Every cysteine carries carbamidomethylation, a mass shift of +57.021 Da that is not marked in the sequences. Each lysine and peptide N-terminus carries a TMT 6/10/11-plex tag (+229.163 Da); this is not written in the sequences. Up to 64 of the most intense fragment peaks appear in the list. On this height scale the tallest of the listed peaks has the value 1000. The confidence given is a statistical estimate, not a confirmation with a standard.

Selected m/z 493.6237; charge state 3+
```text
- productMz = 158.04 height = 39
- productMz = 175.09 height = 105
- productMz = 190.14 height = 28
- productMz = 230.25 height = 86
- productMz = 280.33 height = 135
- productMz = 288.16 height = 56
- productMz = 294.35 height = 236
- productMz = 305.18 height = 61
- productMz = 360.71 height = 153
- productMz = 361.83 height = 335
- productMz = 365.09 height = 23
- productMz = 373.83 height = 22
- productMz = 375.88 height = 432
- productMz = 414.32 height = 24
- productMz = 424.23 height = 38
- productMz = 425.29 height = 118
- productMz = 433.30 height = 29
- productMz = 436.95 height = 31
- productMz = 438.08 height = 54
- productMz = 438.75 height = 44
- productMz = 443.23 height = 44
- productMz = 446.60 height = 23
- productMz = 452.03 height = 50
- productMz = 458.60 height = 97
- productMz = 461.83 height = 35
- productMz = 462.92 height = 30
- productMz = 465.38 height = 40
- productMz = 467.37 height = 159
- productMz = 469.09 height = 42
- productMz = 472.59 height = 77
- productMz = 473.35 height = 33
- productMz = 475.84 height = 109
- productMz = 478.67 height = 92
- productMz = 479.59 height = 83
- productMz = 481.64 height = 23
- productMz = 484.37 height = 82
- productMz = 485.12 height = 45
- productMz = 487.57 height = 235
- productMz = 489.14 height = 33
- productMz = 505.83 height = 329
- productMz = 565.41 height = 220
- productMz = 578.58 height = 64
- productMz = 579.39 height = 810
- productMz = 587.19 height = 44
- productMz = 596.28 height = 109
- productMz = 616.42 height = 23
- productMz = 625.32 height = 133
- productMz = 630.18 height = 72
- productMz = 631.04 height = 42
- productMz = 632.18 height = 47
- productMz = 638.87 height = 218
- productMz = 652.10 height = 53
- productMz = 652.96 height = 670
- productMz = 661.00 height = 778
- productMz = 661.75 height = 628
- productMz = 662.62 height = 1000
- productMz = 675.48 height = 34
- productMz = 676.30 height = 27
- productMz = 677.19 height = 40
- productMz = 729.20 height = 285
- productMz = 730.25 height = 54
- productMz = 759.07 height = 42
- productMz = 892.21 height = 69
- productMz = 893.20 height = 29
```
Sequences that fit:
* KYPYFFR - 0.99
Modifications: only the fixed ones
Chemical formula: C69[13C]8H109N13[15N]2O14
Intensity explained: 35%
Backbone bonds with an ion: 6 of 6
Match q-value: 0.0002
From protein: Gamma-aminobutyric acid type B receptor subunit 2 (Gabbr2, Q80T41)
Measured neutral mass: 1477.849 Da
Peak labels:
```text
- productMz = 158.04 height = 39 annotation = ?
- productMz = 175.09 height = 105 annotation = y1
- productMz = 190.14 height = 28 annotation = ?
- productMz = 230.25 height = 86 annotation = ?
- productMz = 280.33 height = 135 annotation = ?
- productMz = 288.16 height = 56 annotation = ?
- productMz = 294.35 height = 236 annotation = b1++
- productMz = 305.18 height = 61 annotation = y2-NH3
- productMz = 360.71 height = 153 annotation = ?
- productMz = 361.83 height = 335 annotation = ?
- productMz = 365.09 height = 23 annotation = ?
- productMz = 373.83 height = 22 annotation = ?
- productMz = 375.88 height = 432 annotation = b2++
- productMz = 414.32 height = 24 annotation = ?
- productMz = 424.23 height = 38 annotation = ?
- productMz = 425.29 height = 118 annotation = ?
- productMz = 433.30 height = 29 annotation = ?
- productMz = 436.95 height = 31 annotation = ?
- productMz = 438.08 height = 54 annotation = ?
- productMz = 438.75 height = 44 annotation = ?
- productMz = 443.23 height = 44 annotation = ?
- productMz = 446.60 height = 23 annotation = ?
- productMz = 452.03 height = 50 annotation = ?
- productMz = 458.60 height = 97 annotation = ?
- productMz = 461.83 height = 35 annotation = ?
- productMz = 462.92 height = 30 annotation = ?
- productMz = 465.38 height = 40 annotation = ?
- productMz = 467.37 height = 159 annotation = ?
- productMz = 469.09 height = 42 annotation = ?
- productMz = 472.59 height = 77 annotation = ?
- productMz = 473.35 height = 33 annotation = ?
- productMz = 475.84 height = 109 annotation = ?
- productMz = 478.67 height = 92 annotation = ?
- productMz = 479.59 height = 83 annotation = ?
- productMz = 481.64 height = 23 annotation = ?
- productMz = 484.37 height = 82 annotation = ?
- productMz = 485.12 height = 45 annotation = ?
- productMz = 487.57 height = 235 annotation = precursor-H2O+++
- productMz = 489.14 height = 33 annotation = ?
- productMz = 505.83 height = 329 annotation = b4++
- productMz = 565.41 height = 220 annotation = ?
- productMz = 578.58 height = 64 annotation = ?
- productMz = 579.39 height = 810 annotation = b5++
- productMz = 587.19 height = 44 annotation = ?
- productMz = 596.28 height = 109 annotation = ?
- productMz = 616.42 height = 23 annotation = ?
- productMz = 625.32 height = 133 annotation = ?
- productMz = 630.18 height = 72 annotation = ?
- productMz = 631.04 height = 42 annotation = ?
- productMz = 632.18 height = 47 annotation = y4
- productMz = 638.87 height = 218 annotation = ?
- productMz = 652.10 height = 53 annotation = ?
- productMz = 652.96 height = 670 annotation = b6++
- productMz = 661.00 height = 778 annotation = ?
- productMz = 661.75 height = 628 annotation = ?
- productMz = 662.62 height = 1000 annotation = ?
- productMz = 675.48 height = 34 annotation = ?
- productMz = 676.30 height = 27 annotation = ?
- productMz = 677.19 height = 40 annotation = ?
- productMz = 729.20 height = 285 annotation = y5
- productMz = 730.25 height = 54 annotation = y5 isotope
- productMz = 759.07 height = 42 annotation = ?
- productMz = 892.21 height = 69 annotation = ?
- productMz = 893.20 height = 29 annotation = ?
```

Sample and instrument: The biological material was derived from Mus musculus. The proteins underwent trypsin digestion. Fragmentation technique: CID. Fragment masses are of low resolution, good to about 0.5 m/z.